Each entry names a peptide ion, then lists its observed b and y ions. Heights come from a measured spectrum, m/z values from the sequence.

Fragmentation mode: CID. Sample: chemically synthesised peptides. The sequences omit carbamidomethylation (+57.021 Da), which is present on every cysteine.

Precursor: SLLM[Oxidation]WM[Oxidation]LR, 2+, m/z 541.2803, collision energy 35
441.222:100%(y6(2+)) 768.353:33%(y5) 621.318:29%(y4) 881.437:24%(y6) 461.243:11%(b4) 201.123:9%(b2)
314.207:9%(b3) 435.238:9%(y3) 288.203:7%(y2) 384.680:7%(y5(2+)) 794.358:5%(b6) 907.442:5%(b7)
497.764:4%(y7(2+)) 647.322:4%(b5) 175.119:3%(y1)

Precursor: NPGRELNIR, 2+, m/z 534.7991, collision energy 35
429.251:100%(y7(2+)) 515.330:79%(y4) 894.479:66%(b8) 477.778:55%(y8(2+)) 175.119:48%(y1) 644.373:45%(y5)
781.395:41%(b7) 391.201:28%(b7(2+)) 554.268:28%(b5) 425.226:24%(b4) 447.743:24%(b8(2+)) 402.246:21%(y3)
667.352:17%(b6) 288.203:14%(y2) 400.741:14%(y6(2+)) 334.180:10%(b6(2+)) 269.124:7%(b3) 857.495:7%(y7)
212.103:3%(b2) 954.548:3%(y8)

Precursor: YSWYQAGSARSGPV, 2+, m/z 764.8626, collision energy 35
730.384:100%(y8) 801.421:81%(y9) 639.815:50%(y12(2+)) 929.480:41%(y10) 515.294:38%(y5) 1170.533:36%(b10)
1092.543:33%(y11) 728.304:28%(b5) 673.363:27%(y7) 586.331:26%(y6) 1014.432:21%(b9) 799.341:19%(b6)
1314.586:18%(b12) 706.323:12%(b13(2+)) 359.193:10%(y4) 437.182:10%(b3) 1257.565:10%(b11) 600.245:9%(b4)
856.362:7%(b7) 683.331:6%(y13(2+)) 943.394:6%(b8) 1278.623:4%(y12) 401.214:3%(y9(2+)) 657.797:3%(b12(2+))
215.139:2%(y2) 272.160:2%(y3) 465.244:2%(y10(2+)) 546.775:2%(y11(2+)) 629.286:2%(b11(2+)) 365.696:1%(y8(2+))

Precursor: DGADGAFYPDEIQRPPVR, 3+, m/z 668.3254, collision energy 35
758.899:100%(y12(2+)) 822.928:83%(y14(2+)) 880.442:83%(y15(2+)) 685.365:72%(y11(2+)) 603.833:47%(y10(2+)) 794.418:32%(y13(2+))
487.178:23%(b6) 634.247:18%(b7) 359.120:12%(b4) 797.310:10%(b8) 244.093:7%(b3) 497.793:7%(y8(2+))
416.141:3%(b5) 555.307:3%(y9(2+)) 915.960:3%(y16(2+)) 433.272:2%(y7(2+)) 624.394:2%(y5)

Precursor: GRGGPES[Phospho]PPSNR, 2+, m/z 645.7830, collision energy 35
570.299:100%(y5) 554.268:9%(b6) 721.266:6%(b7) 737.298:6%(y6) 1077.436:3%(y10) 289.162:2%(y2)
473.247:2%(y4) 501.706:2%(b10(2+)) 510.711:2%(y9(2+)) 539.222:2%(y10(2+)) 558.727:2%(b11(2+)) 617.272:2%(y11(2+))
963.393:2%(y8) 458.190:1%(b9(2+)) 482.200:1%(y8(2+)) 1116.447:1%(b11)